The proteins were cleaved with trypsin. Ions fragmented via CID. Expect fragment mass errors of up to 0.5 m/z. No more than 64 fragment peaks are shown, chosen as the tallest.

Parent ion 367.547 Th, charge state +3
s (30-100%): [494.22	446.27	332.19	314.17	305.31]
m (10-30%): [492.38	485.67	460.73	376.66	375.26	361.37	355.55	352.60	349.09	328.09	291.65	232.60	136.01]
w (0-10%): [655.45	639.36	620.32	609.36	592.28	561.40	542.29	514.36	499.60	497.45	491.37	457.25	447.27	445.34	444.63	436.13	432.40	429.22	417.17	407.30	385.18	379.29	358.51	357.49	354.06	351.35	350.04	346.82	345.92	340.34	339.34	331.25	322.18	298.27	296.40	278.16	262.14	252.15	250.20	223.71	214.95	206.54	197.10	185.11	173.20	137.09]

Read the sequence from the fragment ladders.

The precursor ion at m/z 367.547 carries charge 3+, so its neutral mass is 1099.619 Da.

With water plus a proton (19.018) as the starting point, the y ladder from the C-terminus reads:
y? 185.11: +166.09 = residues left unassigned
y? 332.19: +147.08 = F
y? 446.27: +114.08 = N
y? 609.36: +163.09 = Y
From the last y ion up to MH+: 491.27 = residues left unassigned

b ladder as read from the N-terminus, with a proton (1.007) as the base:
b? 250.20: +249.19 = residues left unassigned
b? 379.29: +129.09 = E
b? 492.38: +113.09 = L/I
b? 655.45: +163.07 = Y
MH+ - H2O - last b ion: 427.17 = residues left unassigned

The steps fix [gap 249.19]ELYNF[gap 166.09], where a mass stands for residues that they leave open. I and L are not distinguished.

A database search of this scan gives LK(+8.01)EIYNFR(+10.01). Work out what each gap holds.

LK(+8.01) accounts for the 249.19 gap (calc. 249.193).
R(+10.01) accounts for the 166.09 gap (calc. 166.109).
The whole peptide comes to 1099.614 Da, against 1099.619 measured.

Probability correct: 99%
Assigned peaks: 314.17: y2-H2O, 446.27: y3, 494.22: y7 2+, 332.19: y2, 305.31: y4 2+, 492.38: b4, 328.09: b5 2+, 136.01: imm Y, 361.37: b3-H2O, 609.36: y4, 447.27: y3 isotope, 655.45: b5, 185.11: y1, 250.20: b2, 379.29: b3